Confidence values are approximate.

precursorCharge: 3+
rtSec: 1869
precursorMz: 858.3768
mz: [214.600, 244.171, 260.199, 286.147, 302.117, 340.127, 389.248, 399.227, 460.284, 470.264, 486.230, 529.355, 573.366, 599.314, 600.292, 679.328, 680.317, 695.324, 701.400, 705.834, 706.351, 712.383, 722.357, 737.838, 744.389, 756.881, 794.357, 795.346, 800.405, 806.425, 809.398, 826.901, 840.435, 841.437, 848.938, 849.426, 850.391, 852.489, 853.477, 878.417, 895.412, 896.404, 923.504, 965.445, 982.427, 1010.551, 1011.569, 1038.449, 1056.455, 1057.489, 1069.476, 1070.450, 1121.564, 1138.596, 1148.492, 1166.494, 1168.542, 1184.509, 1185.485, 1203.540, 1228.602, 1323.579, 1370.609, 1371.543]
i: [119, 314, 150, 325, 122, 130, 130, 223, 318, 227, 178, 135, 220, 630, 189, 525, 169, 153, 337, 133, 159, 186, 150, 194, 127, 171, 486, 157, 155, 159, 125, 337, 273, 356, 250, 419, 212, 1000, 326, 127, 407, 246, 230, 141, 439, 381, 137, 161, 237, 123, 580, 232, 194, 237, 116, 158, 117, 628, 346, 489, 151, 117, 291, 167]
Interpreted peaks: y11+ at 1184.509 | y10+ at 1069.476 | y6+ at 679.328 | b12+ at 1203.540 | y7+ at 794.357 | y9+ at 982.427 | y8+ at 895.412 | b11+ at 1056.455 | b11-H2O+ at 1038.449 | y11-H2O+ at 1166.494 | b13++ at 695.324 | b8+ at 722.357 | b10-H2O+ at 878.417 | b9+ at 809.398
Shortlist:
#1 NGAGLHTASSC[+57.0215]FWDSSTDGSC[+57.0215]TVR	90%
Calculated mass: 2572.0707 Da
Mass error: +14.7 ppm
Share of listed intensity explained: 28%
Backbone bonds with an ion: 10 of 23

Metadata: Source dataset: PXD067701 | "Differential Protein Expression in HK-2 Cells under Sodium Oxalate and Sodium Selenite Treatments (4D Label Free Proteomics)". Taxon: Homo sapiens. Sample conditions: strain: HK-2; material: cells; treatment: sodium oxalate. Digestion: trypsin. Spectra were acquired by HCD fragmentation; the instrument was Q Exactive.